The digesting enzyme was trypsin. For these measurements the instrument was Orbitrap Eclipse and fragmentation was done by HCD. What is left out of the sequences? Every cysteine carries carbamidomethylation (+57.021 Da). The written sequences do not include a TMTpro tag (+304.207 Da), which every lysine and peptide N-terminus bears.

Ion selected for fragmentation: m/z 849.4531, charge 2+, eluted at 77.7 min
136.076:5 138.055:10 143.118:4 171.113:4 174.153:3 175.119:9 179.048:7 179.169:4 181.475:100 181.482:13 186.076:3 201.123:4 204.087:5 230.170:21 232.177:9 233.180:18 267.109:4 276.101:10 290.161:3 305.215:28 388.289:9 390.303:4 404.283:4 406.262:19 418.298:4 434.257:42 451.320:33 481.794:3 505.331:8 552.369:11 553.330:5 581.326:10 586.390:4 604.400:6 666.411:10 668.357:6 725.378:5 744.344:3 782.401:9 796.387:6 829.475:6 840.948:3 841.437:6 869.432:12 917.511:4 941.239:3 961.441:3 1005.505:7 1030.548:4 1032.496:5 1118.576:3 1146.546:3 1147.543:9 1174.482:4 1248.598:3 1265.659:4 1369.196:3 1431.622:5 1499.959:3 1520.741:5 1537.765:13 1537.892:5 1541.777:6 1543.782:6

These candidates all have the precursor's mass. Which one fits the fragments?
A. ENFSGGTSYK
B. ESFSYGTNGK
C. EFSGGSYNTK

C fits best. b and y ions matched: 3 for A, 4 for B and 13 for C.

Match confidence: very high
Marked peaks: 434.257 (b(1)); 451.320 (y(1)); 305.215 (tag ion); 406.262 (a(1)); 869.432 (b(6)); 552.369 (y(2)); 581.326 (b(2)); 666.411 (y(3)); 782.401 (b(5)); 829.475 (y(4)); 668.357 (b(3)); 841.437 (a(6)); 136.076 (imm. Y); 725.378 (b(4)); 1032.496 (b(7)); 553.330 (a(2)); 1030.548 (y(7)); 840.948 (precursor-NH3++); 1146.546 (b(8))